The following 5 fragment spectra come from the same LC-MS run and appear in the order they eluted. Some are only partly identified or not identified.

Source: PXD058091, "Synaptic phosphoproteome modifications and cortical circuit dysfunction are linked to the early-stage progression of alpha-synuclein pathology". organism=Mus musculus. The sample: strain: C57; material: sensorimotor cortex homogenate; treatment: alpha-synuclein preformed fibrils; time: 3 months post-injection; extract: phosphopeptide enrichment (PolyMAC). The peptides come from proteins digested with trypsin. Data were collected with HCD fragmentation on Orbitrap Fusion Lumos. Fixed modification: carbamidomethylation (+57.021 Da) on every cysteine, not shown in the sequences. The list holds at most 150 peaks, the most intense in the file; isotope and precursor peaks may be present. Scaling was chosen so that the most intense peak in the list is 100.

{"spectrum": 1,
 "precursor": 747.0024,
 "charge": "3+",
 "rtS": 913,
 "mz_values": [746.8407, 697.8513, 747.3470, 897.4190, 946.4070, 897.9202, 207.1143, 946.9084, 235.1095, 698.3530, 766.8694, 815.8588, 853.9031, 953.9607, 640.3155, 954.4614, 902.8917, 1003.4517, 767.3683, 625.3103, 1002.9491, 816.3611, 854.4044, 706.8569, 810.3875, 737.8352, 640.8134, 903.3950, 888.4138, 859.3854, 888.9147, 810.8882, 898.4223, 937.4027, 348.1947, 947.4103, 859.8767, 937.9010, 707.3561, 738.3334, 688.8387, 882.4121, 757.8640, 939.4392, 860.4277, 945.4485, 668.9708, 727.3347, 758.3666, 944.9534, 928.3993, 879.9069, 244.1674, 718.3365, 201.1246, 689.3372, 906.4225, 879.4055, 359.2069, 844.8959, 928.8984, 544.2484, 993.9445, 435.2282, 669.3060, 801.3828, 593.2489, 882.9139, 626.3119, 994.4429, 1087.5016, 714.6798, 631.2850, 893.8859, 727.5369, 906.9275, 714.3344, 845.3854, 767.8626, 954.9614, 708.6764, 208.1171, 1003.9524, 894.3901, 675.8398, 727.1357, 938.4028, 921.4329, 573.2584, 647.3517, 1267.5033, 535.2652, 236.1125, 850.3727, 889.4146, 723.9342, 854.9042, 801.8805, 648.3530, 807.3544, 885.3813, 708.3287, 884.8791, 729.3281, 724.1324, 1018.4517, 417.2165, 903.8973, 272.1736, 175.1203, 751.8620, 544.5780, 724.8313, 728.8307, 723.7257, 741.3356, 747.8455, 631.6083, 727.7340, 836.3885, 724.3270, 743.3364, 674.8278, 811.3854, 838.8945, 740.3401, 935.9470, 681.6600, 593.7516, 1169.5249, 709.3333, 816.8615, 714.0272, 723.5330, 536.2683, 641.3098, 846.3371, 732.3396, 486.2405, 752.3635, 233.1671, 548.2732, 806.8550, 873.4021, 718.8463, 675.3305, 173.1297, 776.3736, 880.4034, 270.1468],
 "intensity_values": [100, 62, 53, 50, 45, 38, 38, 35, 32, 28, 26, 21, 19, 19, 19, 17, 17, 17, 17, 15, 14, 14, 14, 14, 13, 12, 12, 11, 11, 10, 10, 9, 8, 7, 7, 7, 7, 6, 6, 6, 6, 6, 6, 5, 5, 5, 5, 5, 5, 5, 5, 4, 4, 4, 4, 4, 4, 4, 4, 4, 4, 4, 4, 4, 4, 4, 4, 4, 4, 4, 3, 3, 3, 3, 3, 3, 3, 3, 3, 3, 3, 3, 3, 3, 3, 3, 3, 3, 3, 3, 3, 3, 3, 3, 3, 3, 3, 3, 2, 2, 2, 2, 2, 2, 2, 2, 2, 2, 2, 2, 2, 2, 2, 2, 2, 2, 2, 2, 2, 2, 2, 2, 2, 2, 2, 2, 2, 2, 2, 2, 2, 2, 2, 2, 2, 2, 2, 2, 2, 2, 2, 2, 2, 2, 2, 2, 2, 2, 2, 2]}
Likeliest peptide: SFISSSPSS(+79.97)PSRAQDHESPR
Est. probability: 0.95
Mods: phosphorylation on S9
Mass error: +6.7 ppm
Share of listed intensity explained: 54%
Residues the ladder does not order: S1-F2, P7-S9, P10-S11, A13-Q14, H16-E17
What each peak is:
173.1297 internal IS-CO
175.1203 y1
201.1246 internal IS
207.1143 a2
208.1171 a2 M+1
235.1095 b2
236.1125 b2 M+1
272.1736 y2
348.1947 b3
359.2069 y3
417.2165 b4-H2O
435.2282 b4
548.2732 y9^2+
625.3103 y5
626.3119 y5 M+1
640.3155 y11^2+
640.8134 y11^2+ M+1
641.3098 y11^2+ M+2
668.9708 y18^3+
669.3060 y18^3+ M+1
674.8278 y12-H3PO4^2+
675.3305 y12-H3PO4^2+ M+1
718.3365 y13-H3PO4^2+
740.3401 y6
766.8694 y14-H3PO4^2+
767.3683 y14-H3PO4^2+ M+1
806.8550 y14-H2O^2+
807.3544 y14-H2O^2+ M+1
810.3875 y15-H3PO4^2+
810.8882 y15-H3PO4^2+ M+1
811.3854 y15-H3PO4^2+ M+2
815.8588 y14^2+
816.3611 y14^2+ M+1
816.8615 y14^2+ M+2
853.9031 y16-H3PO4^2+
854.4044 y16-H3PO4^2+ M+1
854.9042 y16-H3PO4^2+ M+2
893.8859 y16-H2O^2+
894.3901 y16-H2O^2+ M+1
897.4190 y17-H3PO4^2+
897.9202 y17-H3PO4^2+ M+1
898.4223 y17-H3PO4^2+ M+2
902.8917 y16^2+
903.3950 y16^2+ M+1
903.8973 y16^2+ M+2
921.4329 y8-H2O
937.4027 y17-H2O^2+
937.9010 y17-H2O^2+ M+1
938.4028 y17-H2O^2+ M+2
939.4392 y8
946.4070 y17^2+
946.9084 y17^2+ M+1
947.4103 y17^2+ M+2
953.9607 y18-H3PO4^2+
954.4614 y18-H3PO4^2+ M+1
954.9614 y18-H3PO4^2+ M+2
993.9445 y18-H2O^2+
994.4429 y18-H2O^2+ M+1
1002.9491 y18^2+
1003.4517 y18^2+ M+1
1003.9524 y18^2+ M+2

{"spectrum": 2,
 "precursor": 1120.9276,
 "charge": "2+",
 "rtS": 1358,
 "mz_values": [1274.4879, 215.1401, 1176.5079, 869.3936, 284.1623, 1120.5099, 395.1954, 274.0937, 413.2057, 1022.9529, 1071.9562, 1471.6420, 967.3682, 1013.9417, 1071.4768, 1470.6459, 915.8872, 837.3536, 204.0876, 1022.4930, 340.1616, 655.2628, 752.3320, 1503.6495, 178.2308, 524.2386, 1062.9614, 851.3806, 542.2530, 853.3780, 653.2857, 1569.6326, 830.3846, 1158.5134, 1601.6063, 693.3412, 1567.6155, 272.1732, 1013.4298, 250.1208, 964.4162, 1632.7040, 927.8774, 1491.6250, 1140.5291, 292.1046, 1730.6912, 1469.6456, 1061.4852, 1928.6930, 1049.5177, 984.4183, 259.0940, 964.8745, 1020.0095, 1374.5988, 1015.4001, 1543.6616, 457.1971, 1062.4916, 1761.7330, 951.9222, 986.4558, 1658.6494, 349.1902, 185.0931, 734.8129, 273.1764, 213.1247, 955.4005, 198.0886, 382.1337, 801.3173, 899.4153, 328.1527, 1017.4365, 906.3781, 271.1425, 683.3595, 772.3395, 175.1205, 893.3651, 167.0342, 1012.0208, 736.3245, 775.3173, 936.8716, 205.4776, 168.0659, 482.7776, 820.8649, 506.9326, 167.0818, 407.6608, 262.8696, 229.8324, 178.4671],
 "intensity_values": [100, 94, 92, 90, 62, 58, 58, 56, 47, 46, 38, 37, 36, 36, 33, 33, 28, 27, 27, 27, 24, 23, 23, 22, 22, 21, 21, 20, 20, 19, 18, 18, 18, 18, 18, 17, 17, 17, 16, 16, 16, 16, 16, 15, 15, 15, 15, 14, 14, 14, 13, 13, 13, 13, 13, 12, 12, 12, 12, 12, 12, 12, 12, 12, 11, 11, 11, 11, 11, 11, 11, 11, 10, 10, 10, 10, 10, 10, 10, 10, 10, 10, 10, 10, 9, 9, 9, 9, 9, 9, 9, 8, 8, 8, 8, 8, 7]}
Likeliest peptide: AAQS(+79.97)PQQHSSGDPTEEES(+79.97)PV
Est. probability: 0.99
Mods: phosphorylation on S4 and phosphorylation on S18
Mass error: +4.4 ppm
Share of listed intensity explained: 46%
Residues the ladder does not order: A1-Q3, S4-S9, S10-D12, P13-E15, P19-V20
What each peak is:
215.1401 y2
259.0940 internal EE
271.1425 b3
284.1623 y3-H3PO4
328.1527 internal PTE
340.1616 b4-H3PO4
382.1337 y3
413.2057 y4-H3PO4
457.1971 internal PTEE
542.2530 y5-H3PO4
693.3412 b7-H3PO4
752.3320 b15-H3PO4^2+
772.3395 y7-H3PO4
801.3173 b15^2+
830.3846 b8-H3PO4
853.3780 y16-H3PO4^2+
869.3936 y8-H3PO4
893.3651 y16-H2O^2+
936.8716 y17-H3PO4^2+
964.8745 b18-H3PO4^2+
967.3682 y8
984.4183 y9-H3PO4
1015.4001 b9
1061.4852 b11-H3PO4
1062.4916 b11-H3PO4 M+1
1071.9562 prec-H3PO4^2+
1176.5079 b12-H3PO4
1274.4879 b12
1374.5988 b14-H3PO4
1503.6495 b15-H3PO4
1601.6063 b15
1632.7040 b16-H3PO4
1730.6912 b16
1761.7330 b17-H3PO4
1928.6930 b18-H3PO4

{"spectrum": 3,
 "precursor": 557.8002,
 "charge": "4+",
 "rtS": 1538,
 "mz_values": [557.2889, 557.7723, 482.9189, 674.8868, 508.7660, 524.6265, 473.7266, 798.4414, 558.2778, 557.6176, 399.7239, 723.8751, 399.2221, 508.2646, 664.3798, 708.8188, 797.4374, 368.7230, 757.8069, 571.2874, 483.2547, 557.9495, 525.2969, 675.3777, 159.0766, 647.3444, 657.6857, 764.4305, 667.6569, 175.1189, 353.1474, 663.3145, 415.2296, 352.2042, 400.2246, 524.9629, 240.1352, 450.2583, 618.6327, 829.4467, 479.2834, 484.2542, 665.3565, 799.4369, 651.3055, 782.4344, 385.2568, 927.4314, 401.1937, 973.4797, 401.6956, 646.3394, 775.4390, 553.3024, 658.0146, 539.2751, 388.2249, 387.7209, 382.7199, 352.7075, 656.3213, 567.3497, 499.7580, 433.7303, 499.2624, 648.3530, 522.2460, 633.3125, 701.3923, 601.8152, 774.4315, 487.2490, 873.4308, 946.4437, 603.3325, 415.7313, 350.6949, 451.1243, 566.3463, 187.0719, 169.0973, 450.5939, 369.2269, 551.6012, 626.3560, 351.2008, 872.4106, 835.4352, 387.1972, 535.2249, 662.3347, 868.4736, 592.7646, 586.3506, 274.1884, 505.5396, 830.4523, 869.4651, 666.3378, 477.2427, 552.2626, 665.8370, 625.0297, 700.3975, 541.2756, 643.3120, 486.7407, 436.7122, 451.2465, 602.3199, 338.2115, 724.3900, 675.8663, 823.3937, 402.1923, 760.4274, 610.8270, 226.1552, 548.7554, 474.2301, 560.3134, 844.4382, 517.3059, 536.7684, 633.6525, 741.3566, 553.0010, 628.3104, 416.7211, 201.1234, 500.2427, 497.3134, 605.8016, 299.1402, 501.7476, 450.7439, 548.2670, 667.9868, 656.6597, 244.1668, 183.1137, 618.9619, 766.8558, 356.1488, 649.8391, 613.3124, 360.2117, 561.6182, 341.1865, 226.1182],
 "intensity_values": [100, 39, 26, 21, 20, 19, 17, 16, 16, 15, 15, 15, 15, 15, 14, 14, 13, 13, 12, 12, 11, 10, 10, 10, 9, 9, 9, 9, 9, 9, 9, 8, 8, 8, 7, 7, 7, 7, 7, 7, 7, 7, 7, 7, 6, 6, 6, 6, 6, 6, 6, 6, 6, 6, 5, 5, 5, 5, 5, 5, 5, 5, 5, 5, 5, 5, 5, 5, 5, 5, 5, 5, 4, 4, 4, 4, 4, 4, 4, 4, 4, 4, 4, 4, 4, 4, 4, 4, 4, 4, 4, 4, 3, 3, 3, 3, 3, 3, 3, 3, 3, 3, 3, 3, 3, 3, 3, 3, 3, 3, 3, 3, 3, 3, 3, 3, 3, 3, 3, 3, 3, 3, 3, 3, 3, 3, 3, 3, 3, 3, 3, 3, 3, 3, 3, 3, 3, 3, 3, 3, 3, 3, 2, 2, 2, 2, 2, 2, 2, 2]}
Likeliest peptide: EKPKAEVPEEQKAVLS(+79.97)PIR
Est. probability: 0.99
Mods: phosphorylation on S16
Mass error: +4.6 ppm
Share of listed intensity explained: 19%
Residues the ladder does not order: E1-K2, P3-K4, A5-V7, P8-E9, E10-Q11, A13-L15, P17-I18
What each peak is:
169.0973 b3-H2O^2+
175.1189 y1
240.1352 b2-H2O
356.1488 internal PEE
382.7199 b7-H2O^2+
385.2568 y3
482.9189 y12^3+
483.2547 y12^3+ M+1
497.3134 y9-H3PO4^2+
535.2249 y4-NH3
552.2626 y4
553.3024 prec-H2O^4+
601.8152 y10-H2O^2+
602.3199 y10-H2O^2+ M+1
610.8270 y10^2+
626.3560 y11-H3PO4^2+
633.3125 b11^2+
657.6857 y17^3+
658.0146 y17^3+ M+1
665.3565 b6-H2O
666.3378 b6-NH3
674.8868 y12-H3PO4^2+
723.8751 y12^2+
724.3900 b13-NH3^2+
764.4305 b7-H2O
782.4344 b7
835.4352 y7
873.4308 y15^2+

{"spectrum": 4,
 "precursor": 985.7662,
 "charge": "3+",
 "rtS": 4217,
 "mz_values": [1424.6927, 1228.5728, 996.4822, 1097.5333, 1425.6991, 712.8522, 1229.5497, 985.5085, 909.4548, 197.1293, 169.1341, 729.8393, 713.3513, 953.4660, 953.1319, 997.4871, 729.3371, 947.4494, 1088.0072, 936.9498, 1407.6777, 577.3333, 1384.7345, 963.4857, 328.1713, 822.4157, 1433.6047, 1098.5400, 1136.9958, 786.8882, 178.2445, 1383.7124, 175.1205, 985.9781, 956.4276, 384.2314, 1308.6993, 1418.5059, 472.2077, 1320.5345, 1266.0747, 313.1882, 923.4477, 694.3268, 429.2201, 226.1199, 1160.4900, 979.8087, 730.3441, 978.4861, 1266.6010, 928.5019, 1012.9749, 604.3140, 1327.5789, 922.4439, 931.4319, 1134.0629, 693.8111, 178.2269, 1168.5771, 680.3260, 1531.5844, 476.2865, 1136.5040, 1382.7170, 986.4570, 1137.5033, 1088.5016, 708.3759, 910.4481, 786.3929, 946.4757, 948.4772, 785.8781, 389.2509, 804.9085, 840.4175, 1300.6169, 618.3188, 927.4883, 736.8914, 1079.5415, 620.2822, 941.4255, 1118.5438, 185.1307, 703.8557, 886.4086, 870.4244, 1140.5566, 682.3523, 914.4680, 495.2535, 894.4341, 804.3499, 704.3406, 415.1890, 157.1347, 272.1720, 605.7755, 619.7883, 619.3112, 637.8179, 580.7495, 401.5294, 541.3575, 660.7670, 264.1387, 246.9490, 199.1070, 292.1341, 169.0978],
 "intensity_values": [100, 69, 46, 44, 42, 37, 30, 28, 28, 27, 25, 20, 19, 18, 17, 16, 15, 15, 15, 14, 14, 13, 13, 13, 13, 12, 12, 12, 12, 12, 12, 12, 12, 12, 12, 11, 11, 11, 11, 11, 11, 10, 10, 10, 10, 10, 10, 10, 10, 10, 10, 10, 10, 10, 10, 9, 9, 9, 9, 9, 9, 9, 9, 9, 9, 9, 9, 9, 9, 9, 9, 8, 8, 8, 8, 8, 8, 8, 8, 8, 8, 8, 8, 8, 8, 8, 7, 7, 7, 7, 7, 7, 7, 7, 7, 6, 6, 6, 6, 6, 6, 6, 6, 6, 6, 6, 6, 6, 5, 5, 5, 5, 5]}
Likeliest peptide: AIQAGYS(+79.97)QDDECIPVMTSSNMTSTIR
Est. probability: 0.99
Mods: phosphorylation on S7
Mass error: +9.1 ppm
Share of listed intensity explained: 48%
Residues the ladder does not order: A1-I2, G5-Y6, S7-C12, P14-V15, T24-I25
What each peak is:
157.1347 a2
169.1341 internal PV-CO
175.1205 y1
185.1307 b2
197.1293 internal PV
313.1882 b3
328.1713 internal PVM
384.2314 b4
389.2509 y3
429.2201 internal PVMT
476.2865 y4
577.3333 y5
604.3140 b6
703.8557 y13-H2O^2+
704.3406 y13-NH3^2+
708.3759 y6
712.8522 y13^2+
713.3513 y13^2+ M+1
822.4157 y7
840.4175 y15-H2O^2+
909.4548 y8
978.4861 y9-H2O
996.4822 y9
997.4871 y9 M+1
1097.5333 y10
1098.5400 y10 M+1
1160.4900 b11-H3PO4
1228.5728 y11
1320.5345 b12-H3PO4
1407.6777 y13-NH3
1418.5059 b12
1424.6927 y13
1425.6991 y13 M+1
1433.6047 b13-H3PO4
1531.5844 b13

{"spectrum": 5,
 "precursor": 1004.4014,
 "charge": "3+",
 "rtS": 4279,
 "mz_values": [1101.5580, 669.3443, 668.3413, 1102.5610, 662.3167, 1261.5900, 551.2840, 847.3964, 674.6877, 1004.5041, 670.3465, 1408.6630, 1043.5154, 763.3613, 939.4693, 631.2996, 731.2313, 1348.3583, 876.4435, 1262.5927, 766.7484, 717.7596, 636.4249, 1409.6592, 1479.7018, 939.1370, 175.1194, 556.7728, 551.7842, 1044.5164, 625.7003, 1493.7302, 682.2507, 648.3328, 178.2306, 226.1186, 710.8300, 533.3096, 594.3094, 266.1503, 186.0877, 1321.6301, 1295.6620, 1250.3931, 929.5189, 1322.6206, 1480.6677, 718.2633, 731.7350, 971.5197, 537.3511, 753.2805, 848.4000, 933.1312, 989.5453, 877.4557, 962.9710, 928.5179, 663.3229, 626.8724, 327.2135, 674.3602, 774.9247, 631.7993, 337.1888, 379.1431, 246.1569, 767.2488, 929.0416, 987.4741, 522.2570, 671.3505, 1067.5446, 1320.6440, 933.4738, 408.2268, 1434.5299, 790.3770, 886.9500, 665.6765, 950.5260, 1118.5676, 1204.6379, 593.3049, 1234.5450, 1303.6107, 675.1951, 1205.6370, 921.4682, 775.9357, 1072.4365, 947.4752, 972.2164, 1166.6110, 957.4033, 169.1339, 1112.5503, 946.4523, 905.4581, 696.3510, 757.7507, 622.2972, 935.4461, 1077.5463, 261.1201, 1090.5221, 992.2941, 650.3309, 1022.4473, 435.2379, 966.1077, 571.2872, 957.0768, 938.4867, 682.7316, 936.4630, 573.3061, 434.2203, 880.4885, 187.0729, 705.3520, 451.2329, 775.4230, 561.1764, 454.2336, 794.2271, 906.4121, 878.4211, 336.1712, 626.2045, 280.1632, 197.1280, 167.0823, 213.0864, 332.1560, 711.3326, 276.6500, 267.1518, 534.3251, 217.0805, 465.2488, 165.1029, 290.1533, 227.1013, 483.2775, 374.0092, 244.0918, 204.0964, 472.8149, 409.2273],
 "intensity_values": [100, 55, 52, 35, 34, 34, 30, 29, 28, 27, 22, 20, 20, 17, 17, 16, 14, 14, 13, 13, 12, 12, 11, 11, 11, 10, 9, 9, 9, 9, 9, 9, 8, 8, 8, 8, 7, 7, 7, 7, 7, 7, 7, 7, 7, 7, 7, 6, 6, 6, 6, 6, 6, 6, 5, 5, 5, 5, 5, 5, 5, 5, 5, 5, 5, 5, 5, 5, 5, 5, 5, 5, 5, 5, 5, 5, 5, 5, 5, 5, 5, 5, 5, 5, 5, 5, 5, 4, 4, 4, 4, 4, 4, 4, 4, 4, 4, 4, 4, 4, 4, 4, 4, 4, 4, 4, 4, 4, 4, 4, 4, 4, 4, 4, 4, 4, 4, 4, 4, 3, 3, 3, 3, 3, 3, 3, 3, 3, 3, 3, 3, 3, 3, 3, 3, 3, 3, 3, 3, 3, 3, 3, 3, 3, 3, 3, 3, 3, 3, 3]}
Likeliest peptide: ATDS(+79.97)HS(+79.97)DSEEELAAFCPQLDDSTVAR
Est. probability: 0.25
Not ruled out: ATDS(+79.97)HSDS(+79.97)EEELAAFCPQLDDSTVAR, 0.20; ATDSHS(+79.97)DS(+79.97)EEELAAFCPQLDDSTVAR, 0.15; AT(+79.97)DSHS(+79.97)DSEEELAAFCPQLDDSTVAR, 0.15
These differ only in where the modification sits.
What each peak is, taking the likeliest candidate:
175.1194 y1
226.1186 internal PQ
246.1569 y2
290.1533 internal AAF
327.2135 y3-H2O
379.1431 internal AFC
454.2336 internal PQLD
533.3096 y5
551.2840 y10^2+
551.7842 y10^2+ M+1
561.1764 b10-H3PO4^2+
622.2972 y11-H2O^2+
625.7003 b11-H3PO4^2+
626.2045 b11-H3PO4^2+ M+1
631.2996 y11^2+
631.7993 y11^2+ M+1
648.3328 y6
665.6765 b11-H2O^2+
674.6877 b11^2+
675.1951 b11^2+ M+1
682.2507 b12-H3PO4^2+
717.7596 b13-H3PO4^2+
718.2633 b13-H3PO4^2+ M+1
731.2313 b12^2+
731.7350 b12^2+ M+1
753.2805 b14-H3PO4^2+
757.7507 b13-H2O^2+
763.3613 y7
766.7484 b13^2+
767.2488 b13^2+ M+1
876.4435 y8
987.4741 y9-NH3
992.2941 b9-H3PO4
1101.5580 y10
1102.5610 y10 M+1
1250.3931 b11-H3PO4
1261.5900 y11
1262.5927 y11 M+1
1348.3583 b11
1408.6630 y12
1409.6592 y12 M+1
1434.5299 b13-H3PO4
1479.7018 y13